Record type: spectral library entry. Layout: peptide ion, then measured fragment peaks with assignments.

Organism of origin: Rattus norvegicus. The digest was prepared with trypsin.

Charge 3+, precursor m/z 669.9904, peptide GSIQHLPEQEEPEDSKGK
    101.07 374 "imm. Q"
    102.06 637 "imm. E"
    110.07 550 "imm. H"
    117.07 87 "a2"
    129.07 109
    129.10 931 "y1-18"
    130.05 69
    130.09 58 "y1-17"
    145.06 78 "b2"
    147.11 75 "y1"
    173.13 76
    181.10 84
    186.12 106 "y2-18"
    195.08 63
    198.12 61 "internal SK-18"
    199.11 409 "internal PE-28"
    204.13 368 "y2"
    209.09 92 "internal PE-18"
    213.09 59
    216.13 169 "internal SK"
    223.15 154 "internal HL-28"
    227.10 468 "internal PE"
    230.11 65 "internal EQ-28"
    240.10 121 "internal EQ-18"
    240.13 166 "b3-18"
    241.08 223 "internal EE-18"
    244.13 59
    249.10 146
    251.15 243 "internal HL"
    258.11 148 "internal EQ"
    259.09 79 "internal EE"
    266.12 128 "internal QH"
    313.15 83
    332.23 188 "y3"
    342.13 301 "internal PED"
    355.16 181 "internal PEQ"
    367.20 61 "b7(2+)"
    369.14 79
    371.69 65 "y7-18(2+)"
    379.21 285 "internal IQH"
    380.69 448 "y7(2+)"
    411.15 80
    419.26 349 "y4"
    429.16 206 "internal PEDS"
    436.21 77 "y8-18(2+)"
    484.20 124 "internal PEQE"
    492.29 67 "internal IQHL"
    495.27 163 "a5"
    523.26 374 "b5"
    534.29 271 "y5"
    557.26 254 "internal PEDSK"
    608.35 251 "a6"
    614.27 67 "internal PEDSKG"
    618.33 118 "b6-18"
    632.29 107
    636.34 820 "b6"
    663.33 201 "y6"
    742.37 103 "y7-18"
    760.38 999 "y7"
    862.44 154 "b8"
    871.42 122 "y8-18"
    889.42 78 "y8"
    990.49 65 "b9"
    1018.46 99 "y9"
Estimated confidence: 99%

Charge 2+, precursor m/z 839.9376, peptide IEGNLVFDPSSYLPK
    101.07 237
    102.06 211 "imm. E"
    110.07 296
    115.05 224
    120.08 999 "imm. F"
    129.10 931 "y1-18"
    130.09 315 "y1-17"
    133.04 202
    136.08 559 "imm. Y"
    141.10 120
    147.11 485 "y1"
    155.08 140
    167.08 151
    172.07 272
    173.13 116
    175.12 229
    177.10 280
    183.11 163
    183.15 139
    185.09 236
    187.11 164
    197.13 126
    200.14 138
    201.12 202
    212.10 133
    215.14 593 "a2"
    216.10 130
    218.15 199
    226.15 193 "y2-18"
    228.13 148
    243.13 537 "b2"
    244.16 760 "y2"
    245.08 118
    254.11 155 "internal PSS-18"
    270.11 137
    272.12 124 "internal PSS"
    283.10 251 "internal EGN-18"
    284.12 141
    285.15 275 "internal GNL"
    300.15 138 "b3"
    301.11 417 "internal EGN"
    313.11 131
    314.17 126
    331.12 129
    339.20 154
    340.16 238
    357.25 185 "y3"
    368.19 119
    369.18 171
    386.20 132 "a4"
    396.19 141 "b4-18"
    397.17 128 "b4-17"
    414.20 309 "b4"
    417.17 138
    435.19 195 "internal PSSY"
    450.24 128
    464.25 184
    468.24 119
    482.26 115
    520.27 119
    548.27 189 "internal PSSYL"
    791.43 544 "y7"
    810.36 135
    1053.52 185 "y9"
Estimated confidence: 99%

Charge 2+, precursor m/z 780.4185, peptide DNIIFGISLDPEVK
    102.06 31 "imm. E"
    110.07 60
    114.07 52
    120.08 162 "imm. F"
    129.10 86 "y1-18"
    130.09 28 "y1-17"
    136.08 77
    143.12 16
    147.11 66 "y1"
    159.09 44
    173.13 27 "internal IS-28"
    175.12 27
    185.06 70
    185.09 28
    199.11 32 "internal PE-28"
    199.18 37 "internal II-28"
    201.12 51 "internal IS"
    202.08 71 "a2"
    212.07 52 "b2-18"
    213.05 85 "b2-17"
    226.12 25
    227.10 191 "internal PE"
    227.17 29 "internal II"
    228.17 28 "y2-18"
    230.08 999 "b2"
    233.16 16
    246.18 161 "y2"
    284.12 31
    298.14 41 "internal SLD-18"
    315.17 97 "a3"
    316.15 41 "internal SLD"
    318.18 34 "internal IFG"
    326.17 120 "internal LDP"
    342.13 56 "internal DPE"
    343.16 335 "b3"
    349.24 32
    357.21 16 "y3-18"
    387.20 24
    436.25 16
    440.87 32
    472.28 463 "y4"
    587.30 34 "y5"
    787.42 54 "y7"
    957.52 67 "y9"
    1104.59 73 "y10"
Estimated confidence: 99%

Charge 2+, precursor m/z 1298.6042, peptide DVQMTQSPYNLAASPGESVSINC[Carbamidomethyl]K
    101.07 532 "imm. Q"
    120.08 69
    126.05 120
    129.10 103 "y1-18"
    132.08 112
    136.08 148 "imm. Y"
    138.05 390
    147.11 87 "y1"
    167.08 81
    168.06 175
    186.08 70
    187.11 490 "a2"
    198.09 98
    199.07 65
    204.09 271
    215.10 384 "b2"
    228.13 150 "internal VQ"
    230.11 176 "internal TQ"
    232.13 121
    233.13 121 "internal PY-28"
    256.13 114 "internal ASP"
    260.11 143 "internal QM"
    261.12 73 "internal PY"
    275.08 126 "internal NC[Carbamidomethyl]"
    284.12 229 "internal PGE"
    307.14 341 "y2"
    315.17 68 "a3"
    316.10 86
    317.14 83 "internal TQS"
    343.14 194 "internal QMT-18"
    343.16 999 "b3"
    353.14 80
    361.15 130 "internal QMT"
    371.15 136 "internal SPGE"
    375.16 298 "internal PYN"
    404.16 209 "y3-17"
    421.18 571 "y3"
    448.18 66 "internal MTQS"
    452.21 101
    462.20 70 "internal SPYN"
    474.20 196 "b4"
    488.25 152 "internal PYNL"
    534.27 168 "y4"
    539.24 100
    557.24 115 "b5-18"
    575.24 110 "b5"
    575.29 84
    621.30 753 "y5"
    686.31 69
    717.35 100
    720.37 96 "y6"
    772.33 65 "b7-18"
    784.38 67
    790.34 150 "b7"
    807.40 222 "y7"
    861.39 95
    993.47 84 "y9"
    1072.51 83 "y10-18"
    1073.49 98 "y10-17"
    1090.52 927 "y10"
    1177.55 374 "y11"
    1248.59 217 "y12"
    1319.63 187 "y13"
    1806.87 94 "y17"
Estimated confidence: 99%

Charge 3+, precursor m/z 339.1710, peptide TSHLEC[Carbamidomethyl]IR
    102.06 186 "imm. E"
    110.07 999 "imm. H"
    112.09 124 "imm. R-17"
    115.09 70
    116.02 108
    116.07 231
    120.08 443
    122.07 89
    129.07 99
    129.10 461
    130.05 50
    130.06 49
    130.09 250
    133.04 130 "imm. C(cam)"
    136.08 435
    138.07 95
    141.10 53
    143.08 88
    147.11 214
    152.08 154
    155.08 70
    156.11 77
    158.09 208 "y1-17"
    159.11 90
    161.09 191 "a2"
    166.06 142
    167.09 171
    171.08 65 "b2-18"
    173.13 63
    175.12 898 "y1"
    177.10 76
    179.09 102
    180.08 60
    189.09 60 "b2"
    195.09 130
    197.10 290 "internal SH-28"
    201.12 79
    207.09 132 "internal SH-18"
    208.07 250
    223.15 122 "internal HL-28"
    225.10 886 "internal SH"
    246.13 186
    248.16 59
    249.16 156
    251.15 115 "internal HL"
    271.18 167 "y2-17"
    288.20 367 "y2"
    308.13 100 "b3-18"
    326.14 104 "b3"
    401.28 68
    402.23 117
    403.16 57 "internal LEC[Carbamidomethyl]"
    403.21 103
    405.21 52 "y6-18(2+)"
    414.21 220 "y6(2+)"
    418.22 60
    431.21 160 "y3-17"
    448.23 296 "y3"
    488.32 246
    559.26 120 "y4-18"
    575.35 151
    577.27 365 "y4"
    672.35 67 "y5-18"
    690.36 734 "y5"
Estimated confidence: 99%